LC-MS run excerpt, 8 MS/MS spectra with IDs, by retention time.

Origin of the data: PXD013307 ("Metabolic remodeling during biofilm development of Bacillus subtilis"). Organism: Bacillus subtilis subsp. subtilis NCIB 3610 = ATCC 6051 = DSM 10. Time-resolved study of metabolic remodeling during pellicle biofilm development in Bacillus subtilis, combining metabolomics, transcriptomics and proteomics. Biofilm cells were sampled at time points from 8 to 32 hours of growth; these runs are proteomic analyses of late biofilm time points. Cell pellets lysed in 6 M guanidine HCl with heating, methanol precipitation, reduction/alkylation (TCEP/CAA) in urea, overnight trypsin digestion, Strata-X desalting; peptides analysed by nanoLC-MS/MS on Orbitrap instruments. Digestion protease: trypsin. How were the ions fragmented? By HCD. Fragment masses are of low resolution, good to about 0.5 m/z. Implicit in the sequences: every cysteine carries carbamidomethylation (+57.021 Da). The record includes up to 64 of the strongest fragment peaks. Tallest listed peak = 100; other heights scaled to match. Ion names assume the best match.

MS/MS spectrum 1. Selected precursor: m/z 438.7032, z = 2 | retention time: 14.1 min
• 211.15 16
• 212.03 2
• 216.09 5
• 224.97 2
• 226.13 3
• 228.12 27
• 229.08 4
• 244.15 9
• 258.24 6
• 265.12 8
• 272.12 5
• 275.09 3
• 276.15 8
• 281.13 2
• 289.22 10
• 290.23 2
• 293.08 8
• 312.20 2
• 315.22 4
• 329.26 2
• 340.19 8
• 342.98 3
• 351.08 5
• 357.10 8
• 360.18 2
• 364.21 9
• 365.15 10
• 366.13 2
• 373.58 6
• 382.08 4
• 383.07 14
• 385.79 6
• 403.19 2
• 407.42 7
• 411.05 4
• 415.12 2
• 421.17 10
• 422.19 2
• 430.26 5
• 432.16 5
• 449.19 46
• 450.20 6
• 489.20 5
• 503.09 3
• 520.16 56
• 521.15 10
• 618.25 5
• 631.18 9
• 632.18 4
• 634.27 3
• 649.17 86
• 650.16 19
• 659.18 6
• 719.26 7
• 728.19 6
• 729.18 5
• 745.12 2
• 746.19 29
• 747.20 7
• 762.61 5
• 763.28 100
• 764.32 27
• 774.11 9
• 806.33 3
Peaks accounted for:
ion	m/z
y2	289.22
y3	449.19
y4	520.16
y5	649.17
y6	763.28
b2	228.12
b3	357.10
y2-NH3	272.12
y3-NH3	432.16
y5-H2O	631.18
y6-NH3	746.19
b2-NH3	211.15
b3-NH3	340.19
y3+i	450.20
y4+i	521.15
y5+i	650.16
y6-NH3+i	747.20
y6+i	764.32
Rank 1: INEACNR
How sure: 99%
Also possible: none found
Explained intensity: 67% | Cleavages seen: 5 of 6 | Organism: Bacillus subtilis

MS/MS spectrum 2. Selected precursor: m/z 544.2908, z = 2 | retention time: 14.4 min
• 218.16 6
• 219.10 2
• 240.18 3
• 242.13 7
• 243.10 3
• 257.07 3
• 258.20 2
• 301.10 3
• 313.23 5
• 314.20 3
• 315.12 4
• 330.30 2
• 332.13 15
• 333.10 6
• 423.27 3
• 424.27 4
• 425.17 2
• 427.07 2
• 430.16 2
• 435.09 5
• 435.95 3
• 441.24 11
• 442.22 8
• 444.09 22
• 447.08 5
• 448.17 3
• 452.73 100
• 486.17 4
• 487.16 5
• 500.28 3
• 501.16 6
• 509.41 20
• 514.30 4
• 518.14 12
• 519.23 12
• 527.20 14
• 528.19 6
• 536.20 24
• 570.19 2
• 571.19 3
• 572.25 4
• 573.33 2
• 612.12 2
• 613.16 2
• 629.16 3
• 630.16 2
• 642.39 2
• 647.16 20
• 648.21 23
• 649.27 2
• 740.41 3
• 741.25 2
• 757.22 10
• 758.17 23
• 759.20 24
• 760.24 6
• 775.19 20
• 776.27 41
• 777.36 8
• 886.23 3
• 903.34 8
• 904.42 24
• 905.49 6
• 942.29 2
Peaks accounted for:
ion	m/z
y2	218.16
y3	332.13
y4	447.08
y5	518.14
y6	647.16
y7	775.19
y8	903.34
y8²⁺	452.73
b3	313.23
b4	441.24
b5	570.19
y4-NH3	430.16
y5-NH3	501.16
y6-H2O	629.16
y7-H2O	757.22
y7-NH3	758.17
b4-H2O	423.27
p-NH3²⁺	536.20
Rank 1: ALKQEADNAK
How sure: 99%
Also possible: none found
Explained intensity: 46% | Cleavages seen: 7 of 9 | Organism: Bacillus subtilis

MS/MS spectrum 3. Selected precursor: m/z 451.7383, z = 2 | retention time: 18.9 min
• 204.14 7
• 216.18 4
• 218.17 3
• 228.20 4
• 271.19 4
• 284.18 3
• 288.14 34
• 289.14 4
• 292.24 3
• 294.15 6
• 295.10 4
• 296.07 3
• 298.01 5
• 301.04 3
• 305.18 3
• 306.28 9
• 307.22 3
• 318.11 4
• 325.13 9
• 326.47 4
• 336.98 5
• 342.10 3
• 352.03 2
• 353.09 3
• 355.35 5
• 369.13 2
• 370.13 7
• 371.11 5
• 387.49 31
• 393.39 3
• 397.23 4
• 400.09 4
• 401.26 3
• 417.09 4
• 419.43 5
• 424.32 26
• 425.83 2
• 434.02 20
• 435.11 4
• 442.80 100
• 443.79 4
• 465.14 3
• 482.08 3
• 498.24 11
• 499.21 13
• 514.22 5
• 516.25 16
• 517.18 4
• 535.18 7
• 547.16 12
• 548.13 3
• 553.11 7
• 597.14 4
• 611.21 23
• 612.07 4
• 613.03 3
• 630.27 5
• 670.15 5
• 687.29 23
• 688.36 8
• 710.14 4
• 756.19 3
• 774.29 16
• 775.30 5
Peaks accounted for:
ion	m/z
y2	288.14
y5	630.27
y6	687.29
y7	774.29
b2	216.18
b6-H2O	597.14
y3 or y7²⁺	387.49
y4-H2O or b5-H2O	498.24
b5-NH3 or y4-NH3	499.21
y4 or b5	516.25
p-H2O²⁺	442.80
y6+i	688.36
y7+i	775.30
Rank 1: QSGNEVLR
How sure: 99%
Also possible: none found
Explained intensity: 49% | Cleavages seen: 4 of 7 | Organism: Bacillus subtilis

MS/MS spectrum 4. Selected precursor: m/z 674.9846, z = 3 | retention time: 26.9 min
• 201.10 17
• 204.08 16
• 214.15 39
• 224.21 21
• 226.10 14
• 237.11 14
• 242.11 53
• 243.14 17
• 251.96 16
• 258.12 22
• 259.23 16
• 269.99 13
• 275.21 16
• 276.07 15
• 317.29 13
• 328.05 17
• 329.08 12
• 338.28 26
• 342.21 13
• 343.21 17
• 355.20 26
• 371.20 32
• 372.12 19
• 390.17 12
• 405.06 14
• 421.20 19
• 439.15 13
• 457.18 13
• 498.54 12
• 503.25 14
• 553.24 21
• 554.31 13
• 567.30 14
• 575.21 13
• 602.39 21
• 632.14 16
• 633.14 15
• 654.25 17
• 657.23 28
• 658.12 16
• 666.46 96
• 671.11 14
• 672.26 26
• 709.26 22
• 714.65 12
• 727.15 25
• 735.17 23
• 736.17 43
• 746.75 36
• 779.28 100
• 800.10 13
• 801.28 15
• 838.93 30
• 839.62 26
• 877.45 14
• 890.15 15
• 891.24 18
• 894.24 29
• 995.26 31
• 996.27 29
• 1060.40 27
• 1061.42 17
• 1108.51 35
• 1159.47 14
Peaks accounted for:
ion	m/z
y2	338.28
y5	709.26
y5²⁺	355.20
y8	1060.40
y12²⁺	746.75
y14²⁺	838.93
b2-H2O	201.10
y8+i	1061.42
Rank 1: AFKPSPTAYSYTSHM[Oxidation]YR
How sure: 90%
Also possible: none found
Explained intensity: 14% | Cleavages seen: 5 of 16 | Organism: Bacillus subtilis

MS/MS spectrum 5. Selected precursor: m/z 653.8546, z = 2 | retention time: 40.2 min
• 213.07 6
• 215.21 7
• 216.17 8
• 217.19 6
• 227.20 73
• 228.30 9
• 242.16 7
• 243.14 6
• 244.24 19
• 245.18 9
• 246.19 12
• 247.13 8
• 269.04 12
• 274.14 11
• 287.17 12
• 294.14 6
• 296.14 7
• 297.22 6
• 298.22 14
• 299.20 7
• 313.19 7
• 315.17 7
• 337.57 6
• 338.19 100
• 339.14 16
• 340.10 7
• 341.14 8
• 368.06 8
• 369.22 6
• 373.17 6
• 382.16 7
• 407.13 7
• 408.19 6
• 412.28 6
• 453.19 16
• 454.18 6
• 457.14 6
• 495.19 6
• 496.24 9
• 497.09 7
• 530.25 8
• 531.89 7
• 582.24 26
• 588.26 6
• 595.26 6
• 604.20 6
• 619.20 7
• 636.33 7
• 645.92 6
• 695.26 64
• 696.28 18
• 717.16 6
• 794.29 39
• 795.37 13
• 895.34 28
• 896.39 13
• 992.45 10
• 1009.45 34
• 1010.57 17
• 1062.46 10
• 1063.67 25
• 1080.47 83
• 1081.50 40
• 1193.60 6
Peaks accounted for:
ion	m/z
y2	338.19
y3	453.19
y4	582.24
y5	695.26
y6	794.29
y7	895.34
y8	1009.45
y9	1080.47
y10	1193.60
b2	227.20
b3	298.22
b4	412.28
y8-NH3	992.45
y9-H2O	1062.46
b5-H2O	495.19
b5-NH3	496.24
b6-NH3	595.26
y3+i	454.18
y5+i	696.28
y6+i	795.37
y7+i	896.39
y8+i	1010.57
y9+i	1081.50
Rank 1: LLANTVIEDYR
How sure: 99%
Also possible: none found
Explained intensity: 65% | Cleavages seen: 9 of 10 | Organism: Bacillus subtilis

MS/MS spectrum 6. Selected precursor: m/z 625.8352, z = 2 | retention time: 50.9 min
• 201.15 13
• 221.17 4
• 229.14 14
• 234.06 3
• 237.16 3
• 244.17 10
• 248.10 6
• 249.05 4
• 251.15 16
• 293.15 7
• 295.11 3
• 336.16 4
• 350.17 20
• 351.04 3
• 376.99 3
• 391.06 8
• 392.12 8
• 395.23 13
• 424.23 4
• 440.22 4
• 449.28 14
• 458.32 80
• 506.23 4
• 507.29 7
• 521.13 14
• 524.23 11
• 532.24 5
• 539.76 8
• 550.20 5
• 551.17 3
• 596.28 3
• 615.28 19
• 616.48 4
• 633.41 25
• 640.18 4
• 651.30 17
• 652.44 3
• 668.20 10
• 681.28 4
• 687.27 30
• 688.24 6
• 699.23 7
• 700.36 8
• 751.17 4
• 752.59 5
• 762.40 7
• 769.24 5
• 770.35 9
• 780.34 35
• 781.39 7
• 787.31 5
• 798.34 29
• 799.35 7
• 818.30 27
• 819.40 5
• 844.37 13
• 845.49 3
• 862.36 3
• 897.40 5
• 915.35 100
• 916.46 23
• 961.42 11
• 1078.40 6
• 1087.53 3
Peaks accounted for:
ion	m/z
y2	244.17
y3	391.06
y6	700.36
y7	787.31
y8	844.37
y10	1087.53
b2	221.17
y7-NH3	770.35
y8+i	845.49
Rank 1: YGWGSPLVFPK
How sure: 90%
Also possible: none found
Explained intensity: 8% | Cleavages seen: 7 of 10 | Organism: Bacillus subtilis

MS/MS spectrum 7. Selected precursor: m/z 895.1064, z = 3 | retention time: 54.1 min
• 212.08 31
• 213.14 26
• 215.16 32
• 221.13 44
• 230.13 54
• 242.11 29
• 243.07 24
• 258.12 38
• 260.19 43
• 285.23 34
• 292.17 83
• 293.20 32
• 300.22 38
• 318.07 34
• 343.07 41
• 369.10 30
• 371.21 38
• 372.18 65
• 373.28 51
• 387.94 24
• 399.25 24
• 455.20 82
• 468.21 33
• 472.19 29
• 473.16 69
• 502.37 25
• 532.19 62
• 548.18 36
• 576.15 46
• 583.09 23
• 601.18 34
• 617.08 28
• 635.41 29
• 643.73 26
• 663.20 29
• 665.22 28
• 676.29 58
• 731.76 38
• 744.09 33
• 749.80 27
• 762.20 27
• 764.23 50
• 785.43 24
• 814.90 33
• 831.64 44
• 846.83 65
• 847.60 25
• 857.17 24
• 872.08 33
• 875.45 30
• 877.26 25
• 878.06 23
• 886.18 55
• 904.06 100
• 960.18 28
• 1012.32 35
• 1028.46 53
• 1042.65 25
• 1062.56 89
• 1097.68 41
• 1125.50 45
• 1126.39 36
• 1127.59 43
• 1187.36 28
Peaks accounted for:
ion	m/z
y4	532.19
y12²⁺	749.80
y15²⁺	875.45
y16²⁺	904.06
y17²⁺	960.18
b3	372.18
b4	473.16
b5	601.18
b6	764.23
b7	877.26
b20²⁺	1125.50
b2-NH3	242.11
b5-H2O	583.09
y14²⁺ or b15²⁺	846.83
Rank 1: [Gln->pyro-Glu]-QFLTQYLGGPPLYTEEHGHPM[Oxidation]LR
How sure: 90%
Also possible: none found
Explained intensity: 26% | Cleavages seen: 9 of 22 | Organism: Bacillus subtilis

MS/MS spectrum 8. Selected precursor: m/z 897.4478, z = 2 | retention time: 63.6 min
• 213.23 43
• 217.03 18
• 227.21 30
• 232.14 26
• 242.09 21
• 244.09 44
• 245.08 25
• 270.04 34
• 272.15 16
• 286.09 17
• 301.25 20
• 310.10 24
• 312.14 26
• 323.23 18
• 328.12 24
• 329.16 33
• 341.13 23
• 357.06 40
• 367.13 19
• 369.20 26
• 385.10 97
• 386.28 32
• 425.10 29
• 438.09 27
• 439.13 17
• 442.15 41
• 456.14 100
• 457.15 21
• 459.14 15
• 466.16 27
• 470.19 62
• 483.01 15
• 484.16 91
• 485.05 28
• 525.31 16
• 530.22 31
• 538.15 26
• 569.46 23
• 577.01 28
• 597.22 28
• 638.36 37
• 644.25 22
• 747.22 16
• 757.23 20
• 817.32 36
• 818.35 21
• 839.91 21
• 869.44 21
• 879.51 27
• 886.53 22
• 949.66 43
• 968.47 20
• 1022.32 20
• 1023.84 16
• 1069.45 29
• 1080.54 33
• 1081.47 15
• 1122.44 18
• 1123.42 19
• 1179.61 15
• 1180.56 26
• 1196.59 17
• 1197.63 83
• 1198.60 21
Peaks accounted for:
ion	m/z
y3	301.25
y5	577.01
y7	747.22
y9	949.66
y10	1080.54
b4	357.06
b5	470.19
a4	329.16
y2 or b3	244.09
y10+i	1081.47
Rank 1: AGDLLIMMSDGIFEGPK
How sure: 90%
Also possible: none found
Explained intensity: 18% | Cleavages seen: 7 of 16 | Organism: Bacillus subtilis